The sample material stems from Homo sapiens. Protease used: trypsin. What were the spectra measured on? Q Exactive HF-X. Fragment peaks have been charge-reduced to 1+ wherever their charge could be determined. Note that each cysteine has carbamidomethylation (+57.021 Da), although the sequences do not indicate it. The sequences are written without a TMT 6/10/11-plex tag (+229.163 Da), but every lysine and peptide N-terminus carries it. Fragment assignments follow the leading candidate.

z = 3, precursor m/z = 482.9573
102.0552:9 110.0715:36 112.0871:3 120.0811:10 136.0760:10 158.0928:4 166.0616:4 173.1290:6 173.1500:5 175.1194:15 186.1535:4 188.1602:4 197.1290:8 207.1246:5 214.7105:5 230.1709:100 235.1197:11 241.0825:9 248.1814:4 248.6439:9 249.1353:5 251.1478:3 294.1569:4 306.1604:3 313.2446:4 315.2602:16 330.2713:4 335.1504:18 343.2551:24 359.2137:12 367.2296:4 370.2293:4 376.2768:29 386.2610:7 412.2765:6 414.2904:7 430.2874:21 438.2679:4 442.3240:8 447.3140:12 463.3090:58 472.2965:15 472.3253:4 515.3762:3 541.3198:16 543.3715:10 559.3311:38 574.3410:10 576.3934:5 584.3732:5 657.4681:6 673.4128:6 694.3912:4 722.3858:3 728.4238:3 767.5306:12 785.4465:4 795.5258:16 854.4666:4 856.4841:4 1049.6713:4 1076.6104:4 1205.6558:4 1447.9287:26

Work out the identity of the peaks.
102.0552: immonium E, 230.1709: intact tag, 359.2137: b1+, 376.2768: y1+, 463.3090: y2+, 472.2965: b2+, 541.3198: b3-H2O+, 559.3311: b3+, 576.3934: y3+

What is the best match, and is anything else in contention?
  ELSPAGSISK	confident

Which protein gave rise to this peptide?
Poly(A)-specific ribonuclease PARN (PARN, O95453), residues 617 to 626.

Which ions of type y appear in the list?
y1, y2 and y3.